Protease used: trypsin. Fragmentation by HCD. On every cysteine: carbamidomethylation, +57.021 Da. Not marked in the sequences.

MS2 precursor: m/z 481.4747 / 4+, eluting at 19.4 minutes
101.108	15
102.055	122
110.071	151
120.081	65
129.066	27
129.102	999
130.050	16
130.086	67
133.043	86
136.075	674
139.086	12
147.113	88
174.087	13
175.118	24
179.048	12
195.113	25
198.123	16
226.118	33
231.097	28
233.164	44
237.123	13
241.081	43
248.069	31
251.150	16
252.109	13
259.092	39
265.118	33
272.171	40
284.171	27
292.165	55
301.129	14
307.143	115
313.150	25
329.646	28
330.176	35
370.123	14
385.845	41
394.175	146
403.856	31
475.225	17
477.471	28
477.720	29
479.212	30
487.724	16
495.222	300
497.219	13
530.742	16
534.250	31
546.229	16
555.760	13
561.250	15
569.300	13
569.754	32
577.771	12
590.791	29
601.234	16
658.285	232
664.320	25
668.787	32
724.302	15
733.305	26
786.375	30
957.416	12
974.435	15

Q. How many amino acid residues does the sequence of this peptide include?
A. 15 residues long.

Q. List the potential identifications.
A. KNSKEEEEYKYTSCK
P(correct): 99%
Also possible: none in contention

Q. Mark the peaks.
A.
101.108: a1
102.055: immonium E
129.102: y1-H2O
130.086: y1-NH3
133.043: immonium C(cam)
136.075: immonium Y
147.113: y1
226.118: b2-NH3
231.097: EE-CO internal
237.123: YT-CO internal
241.081: EE-H2O internal
248.069: SC internal
259.092: EE internal
265.118: YT internal
292.165: YK internal
307.143: y2
313.150: b3-NH3
329.646: y5++
330.176: b3
394.175: y3
475.225: y7++
479.212: b8-NH3++
487.724: b8++
495.222: y4
530.742: y8-H2O++
569.300: b5-H2O
658.285: y5
668.787: y10++
724.302: y11-H2O++
733.305: y11++
786.375: y6
957.416: b8-NH3
974.435: b8

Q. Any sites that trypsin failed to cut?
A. The chain stayed uncut after K1, K4 and K10, which makes 3.

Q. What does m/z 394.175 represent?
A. The peak at m/z 394.175 is the ion y3, which here means the last 3 residues (SCK), charge 1+.